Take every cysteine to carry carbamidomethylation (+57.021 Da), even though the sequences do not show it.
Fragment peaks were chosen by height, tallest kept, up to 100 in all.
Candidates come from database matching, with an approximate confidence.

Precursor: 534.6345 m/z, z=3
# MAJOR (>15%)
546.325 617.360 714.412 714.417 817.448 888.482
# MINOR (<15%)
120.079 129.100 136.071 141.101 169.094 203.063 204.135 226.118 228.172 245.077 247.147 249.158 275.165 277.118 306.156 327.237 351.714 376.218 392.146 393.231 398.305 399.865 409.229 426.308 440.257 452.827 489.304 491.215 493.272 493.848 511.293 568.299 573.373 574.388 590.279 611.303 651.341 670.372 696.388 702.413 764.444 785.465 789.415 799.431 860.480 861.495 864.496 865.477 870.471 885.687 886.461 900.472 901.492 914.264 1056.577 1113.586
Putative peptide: KVVVFEDAPAGITAGK
Estimated probability: 0.99
Calculated monoisotopic mass: 1600.8825 Da; Precursor mass error: -0.5 ppm; Backbone bonds with an ion: 12 of 15; Order taken from the database: K1-V2, T13-A14, G15-K16
Fragment annotation: 204.135 y2+; 376.218 y4+; 489.304 y5+; 546.325 y6+; 617.360 y7+; 714.417 y8+; 785.465 y9+; 393.231 y9++; 900.472 y10+; 228.172 b2+; 327.237 b3+; 426.308 b4+; 573.373 b5+; 702.413 b6+; 351.714 b6++; 817.448 b7+; 409.229 b7++; 888.482 b8+; 493.272 b9++; 1056.577 b10+; 1113.586 b11+; 799.431 b7-H2O+; 870.471 b8-H2O+; 226.118 PAG internal; 245.077 ED internal; 247.147 VF internal; 277.118 FE internal; 392.146 FED internal; 491.215 VFED internal; 120.079 immonium F

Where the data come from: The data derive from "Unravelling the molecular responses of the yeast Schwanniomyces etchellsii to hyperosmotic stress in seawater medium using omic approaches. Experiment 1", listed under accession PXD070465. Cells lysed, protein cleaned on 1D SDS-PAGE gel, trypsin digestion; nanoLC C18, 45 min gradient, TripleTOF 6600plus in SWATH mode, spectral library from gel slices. Sample conditions: organism: Schwanniomyces etchellsii; strain: CECT 11406; material: yeast cells. The digest was prepared with trypsin. Source instrument: TripleTOF 6600+.